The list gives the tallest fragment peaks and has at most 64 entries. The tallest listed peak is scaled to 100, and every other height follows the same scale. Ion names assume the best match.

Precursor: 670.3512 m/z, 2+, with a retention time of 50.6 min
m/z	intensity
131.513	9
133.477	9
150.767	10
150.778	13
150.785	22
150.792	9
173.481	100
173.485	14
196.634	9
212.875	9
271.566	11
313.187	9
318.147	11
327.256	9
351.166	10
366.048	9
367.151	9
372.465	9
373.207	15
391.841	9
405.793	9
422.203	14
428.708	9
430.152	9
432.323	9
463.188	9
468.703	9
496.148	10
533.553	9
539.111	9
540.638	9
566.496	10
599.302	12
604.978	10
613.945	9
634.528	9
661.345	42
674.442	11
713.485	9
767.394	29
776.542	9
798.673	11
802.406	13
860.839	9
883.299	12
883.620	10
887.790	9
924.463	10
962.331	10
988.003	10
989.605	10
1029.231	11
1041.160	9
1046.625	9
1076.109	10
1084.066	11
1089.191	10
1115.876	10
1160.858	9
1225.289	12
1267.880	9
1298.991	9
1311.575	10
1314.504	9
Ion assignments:
661.345,p-H2O 2+
767.394,y7
373.207,y3
599.302,y5
313.187,b4
Suggested sequence: LAAGLM[Oxidation]PAPEPEK [90%]
PTMs: oxidation on M6
Elemental formula: C59H98N14O19S
Backbone bonds with an ion: 4 of 12
Protein: PB1 domain-containing protein (CHLRE_10g430501v5, A0A2K3D9U2)
Residues: 475-487
Organism: Chlamydomonas reinhardtii

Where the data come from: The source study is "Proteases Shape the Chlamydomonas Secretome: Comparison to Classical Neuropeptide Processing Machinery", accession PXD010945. The sample was prepared from Chlamydomonas reinhardtii. Soluble secretome of mating Chlamydomonas reinhardtii gametes (plus and minus mixed) was analysed to find proteases and cleaved extracellular matrix proteins such as pherophorins. Proteins were fractionated by SDS-PAGE gel slices and identified by LC-MS/MS. Runs are replicate secretome preparations without a comparison between conditions. Sample details: material: soluble secretome of mating gametes; extract: SDS-PAGE gel slice, tryptic digest. Cleaved with trypsin. Which instrument and fragmentation? Orbitrap Fusion and HCD.